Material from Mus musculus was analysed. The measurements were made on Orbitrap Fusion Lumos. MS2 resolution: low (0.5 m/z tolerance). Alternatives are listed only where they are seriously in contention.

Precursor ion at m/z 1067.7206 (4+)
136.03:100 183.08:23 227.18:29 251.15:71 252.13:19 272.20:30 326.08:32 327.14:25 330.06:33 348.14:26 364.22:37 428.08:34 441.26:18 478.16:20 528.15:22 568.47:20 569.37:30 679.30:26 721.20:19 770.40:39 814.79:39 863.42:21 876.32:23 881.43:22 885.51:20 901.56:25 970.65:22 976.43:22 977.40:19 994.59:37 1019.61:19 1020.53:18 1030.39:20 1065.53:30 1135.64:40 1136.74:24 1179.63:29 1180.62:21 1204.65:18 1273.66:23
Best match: none found
Precursor neutral mass: 4266.853 Da